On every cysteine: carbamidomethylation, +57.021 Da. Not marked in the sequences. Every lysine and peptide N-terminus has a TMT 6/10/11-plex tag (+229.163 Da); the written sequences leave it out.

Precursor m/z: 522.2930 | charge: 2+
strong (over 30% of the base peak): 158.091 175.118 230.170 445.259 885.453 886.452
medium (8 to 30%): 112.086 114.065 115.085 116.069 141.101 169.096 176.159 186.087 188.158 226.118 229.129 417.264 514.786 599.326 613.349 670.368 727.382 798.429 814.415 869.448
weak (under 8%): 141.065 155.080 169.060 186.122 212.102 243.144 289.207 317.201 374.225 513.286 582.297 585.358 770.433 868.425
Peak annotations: 175.118 y1 +R, 599.326 y6, 727.382 y8 +GA, 317.201 b1 +S, 374.225 b2 +G, 445.259 b3 +A, 613.349 b5 +PA, 670.368 b6 +G, 798.429 b7 +Q, 158.091 y1-NH3, 229.129 y2-NH3, 582.297 y6-NH3, 289.207 a1, 417.264 a3, 585.358 a5, 770.433 a7, 513.286 precursor-H2O(2+), 141.101 int(AP-CO), 169.096 int(AP), 186.087 int(GQ), 226.118 int(GAP), 112.086 imm R-NH3, 230.170 tag ion
Plausible peptides:
1. SGAPAGQAR (prob. 0.99)
PTMs: only the fixed ones
Elemental formula: C40[13C]4H75N14[15N]O14
Calculated monoisotopic mass: 1042.5722 Da
Cleavages seen: 7 of 8
Precursor neutral mass: 1042.571 Da

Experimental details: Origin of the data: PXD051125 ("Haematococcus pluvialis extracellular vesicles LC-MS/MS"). The study profiles the proteins of extracellular vesicles isolated from the culture medium of the microalga Haematococcus pluvialis at three growth stages (green vegetative motile, green nonmotile, red nonmotile cyst), grown under high light and sodium acetate stress. Two biological replicates per stage were TMT-labelled, pooled, and fractionated by HPLC before LC-MS/MS. Sample conditions: organism: Haematococcus pluvialis; material: extracellular vesicles from culture medium; treatment: high light (350 µmol/m2/s) and sodium acetate (45 mM) stress; extract: exosome protein extraction kit, tryptic peptides; method: TMT labelling, HPLC fractionation, LC-MS/MS. Proteolytic enzyme: trypsin.